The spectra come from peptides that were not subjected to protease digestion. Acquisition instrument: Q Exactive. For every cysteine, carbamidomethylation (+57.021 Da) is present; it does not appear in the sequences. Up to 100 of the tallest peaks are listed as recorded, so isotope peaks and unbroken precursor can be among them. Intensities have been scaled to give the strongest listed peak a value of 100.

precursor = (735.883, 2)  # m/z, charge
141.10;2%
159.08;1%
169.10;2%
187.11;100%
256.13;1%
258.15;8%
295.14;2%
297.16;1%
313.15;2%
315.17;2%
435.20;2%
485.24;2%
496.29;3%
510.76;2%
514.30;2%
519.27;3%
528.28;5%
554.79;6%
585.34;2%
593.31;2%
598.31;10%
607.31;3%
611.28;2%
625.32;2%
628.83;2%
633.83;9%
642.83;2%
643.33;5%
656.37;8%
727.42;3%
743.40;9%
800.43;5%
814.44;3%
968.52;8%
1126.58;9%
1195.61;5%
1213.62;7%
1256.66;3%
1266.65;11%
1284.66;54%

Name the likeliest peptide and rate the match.
#1 KADKAAASGPASASAPA	high, 99%

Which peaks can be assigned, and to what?
- 159.08: int. AS
- 169.10: y2-H2O
- 187.11: y2
- 256.13: int. PAS
- 258.15: y3
- 297.16: b3-H2O
- 313.15: int. ASGP
- 315.17: b3
- 485.24: y6-H2O
- 496.29: b5-H2O
- 514.30: b5
- 519.27: b12-H2O++
- 528.28: b12++
- 554.79: b13-H2O++
- 585.34: b6
- 598.31: b14-H2O++
- 607.31: b14++
- 633.83: b15-H2O++
- 642.83: b15++
- 656.37: b7
- 743.40: b8
- 800.43: b9
- 968.52: b11
- 1126.58: b13
- 1195.61: b14-H2O
- 1213.62: b14
- 1256.66: a15
- 1266.65: b15-H2O
- 1284.66: b15

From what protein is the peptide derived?
Integral membrane protein 2C (Itm2c, Q91VK4, Mus musculus), residues 17 to 33.

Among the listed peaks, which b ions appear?
b3, b5, b6, b7, b8, b9, b11, b12, b13, b14 and b15.

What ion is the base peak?
At m/z 187.11: y2, corresponding to the last 2 residues (PA), charge 1+.

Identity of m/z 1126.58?
m/z 1126.58 = b13; the first 13 residues (KADKAAASGPASA), charge 1+.